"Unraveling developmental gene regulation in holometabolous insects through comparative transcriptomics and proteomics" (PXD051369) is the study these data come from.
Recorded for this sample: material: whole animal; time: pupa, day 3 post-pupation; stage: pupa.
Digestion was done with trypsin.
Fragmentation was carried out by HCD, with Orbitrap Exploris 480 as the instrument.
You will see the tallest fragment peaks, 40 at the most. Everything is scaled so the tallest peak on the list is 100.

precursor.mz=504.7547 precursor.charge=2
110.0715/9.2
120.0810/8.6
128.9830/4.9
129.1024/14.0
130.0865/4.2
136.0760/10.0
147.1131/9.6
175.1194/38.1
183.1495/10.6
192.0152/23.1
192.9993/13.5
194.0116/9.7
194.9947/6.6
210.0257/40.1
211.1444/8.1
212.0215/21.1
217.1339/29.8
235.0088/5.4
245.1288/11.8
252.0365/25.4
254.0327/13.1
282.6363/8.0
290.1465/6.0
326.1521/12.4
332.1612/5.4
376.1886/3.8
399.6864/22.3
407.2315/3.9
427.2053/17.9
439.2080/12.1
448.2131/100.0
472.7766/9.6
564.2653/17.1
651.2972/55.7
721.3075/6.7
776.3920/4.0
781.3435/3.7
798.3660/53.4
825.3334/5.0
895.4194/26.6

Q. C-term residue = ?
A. That is arginine (R).

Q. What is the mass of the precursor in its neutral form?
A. The m/z less the proton mass (1.00728), all multiplied by 2, is 1007.495 Da.

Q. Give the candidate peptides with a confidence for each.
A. IPFSHHDR (99%)

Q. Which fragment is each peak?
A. 110.0715 (imm H), 120.0810 (imm F), 175.1194 (y1), 183.1495 (a2), 211.1444 (b2), 217.1339 (int. PF-28), 245.1288 (int. PF), 282.6363 (y4^2), 290.1465 (y2), 326.1521 (y5^2), 332.1612 (int. PFS), 399.6864 (y6^2), 427.2053 (y3), 439.2080 (y7-18^2), 448.2131 (y7^2), 564.2653 (y4), 651.2972 (y5), 721.3075 (int. PFSHHD), 781.3435 (y6-17), 798.3660 (y6), 895.4194 (y7)